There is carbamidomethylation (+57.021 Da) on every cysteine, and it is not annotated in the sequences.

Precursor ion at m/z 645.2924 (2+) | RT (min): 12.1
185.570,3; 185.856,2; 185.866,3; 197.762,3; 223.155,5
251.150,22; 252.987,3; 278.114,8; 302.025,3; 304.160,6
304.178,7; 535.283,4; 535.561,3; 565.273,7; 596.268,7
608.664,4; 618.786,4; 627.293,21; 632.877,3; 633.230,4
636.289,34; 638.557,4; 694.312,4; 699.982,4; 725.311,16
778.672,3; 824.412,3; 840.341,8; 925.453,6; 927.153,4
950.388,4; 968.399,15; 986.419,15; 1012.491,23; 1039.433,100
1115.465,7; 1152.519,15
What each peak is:
- y8, 1039.433
- precursor-H2O++, 636.289
- b2, 251.150
- y5, 725.311
- y7, 968.399
- y9, 1152.519
- b8, 986.419
- y6, 840.341
- b9, 1115.465
- b5, 565.273
- y4, 596.268
- b3-H2O, 304.178
- y2, 304.160
- a2, 223.155
- y7-H2O, 950.388
- b6, 694.312
Ranked matches:
  HLAQDEYEER: high, 99%
Modified residues: none | Precursor error: +1.4 ppm | Explained intensity: 70% | Backbone bonds with an ion: 8 of 9 | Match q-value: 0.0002 | Source protein: Adenylosuccinate synthetase (purA, P65884) | Observed mass: 1288.570 Da | Specificity: one end was not made by the enzyme | Residues whose order the peaks leave open: Y7-E8

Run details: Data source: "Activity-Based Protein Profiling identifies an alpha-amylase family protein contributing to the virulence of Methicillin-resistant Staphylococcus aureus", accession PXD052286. Sample source (organism): Staphylococcus aureus. Sample conditions: strain: USA300 JE2; material: cells; medium: tryptic soy agar with 100 mM MgCl2; time: 24 h growth; extract: streptavidin enrichment of probe-labelled proteins. Proteins were digested with trypsin. Data were collected with CID fragmentation on LTQ Orbitrap.